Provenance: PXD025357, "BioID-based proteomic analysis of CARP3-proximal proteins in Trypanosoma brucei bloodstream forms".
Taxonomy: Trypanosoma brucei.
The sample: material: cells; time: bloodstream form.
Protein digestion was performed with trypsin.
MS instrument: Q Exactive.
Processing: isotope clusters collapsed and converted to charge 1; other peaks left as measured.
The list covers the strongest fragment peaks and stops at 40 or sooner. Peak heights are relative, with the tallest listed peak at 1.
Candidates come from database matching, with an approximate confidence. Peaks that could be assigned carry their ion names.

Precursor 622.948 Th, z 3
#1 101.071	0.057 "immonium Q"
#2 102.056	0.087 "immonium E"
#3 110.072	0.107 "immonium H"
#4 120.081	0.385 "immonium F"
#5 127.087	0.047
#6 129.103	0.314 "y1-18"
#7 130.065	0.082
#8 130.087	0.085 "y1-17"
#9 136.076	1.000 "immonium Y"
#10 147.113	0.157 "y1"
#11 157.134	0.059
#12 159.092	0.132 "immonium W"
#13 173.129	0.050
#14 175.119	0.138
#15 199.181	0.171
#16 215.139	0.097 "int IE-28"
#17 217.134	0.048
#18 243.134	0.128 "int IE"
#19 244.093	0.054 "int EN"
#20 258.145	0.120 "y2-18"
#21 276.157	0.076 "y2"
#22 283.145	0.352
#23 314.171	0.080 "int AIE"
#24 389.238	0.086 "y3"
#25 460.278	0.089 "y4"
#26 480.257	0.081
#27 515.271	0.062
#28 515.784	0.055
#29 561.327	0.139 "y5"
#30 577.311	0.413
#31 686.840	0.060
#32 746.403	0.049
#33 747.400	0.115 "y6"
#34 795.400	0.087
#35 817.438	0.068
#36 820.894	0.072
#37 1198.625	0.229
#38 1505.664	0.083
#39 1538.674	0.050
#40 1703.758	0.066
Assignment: [Formyl]-YFSGHENEQWTAIEK, 0.70 or YFS[Formyl]GHENEQWTAIEK, 0.15
The peaks do not settle the modification site.
Organism: Trypanosoma brucei
Observed mass: 1865.822 Da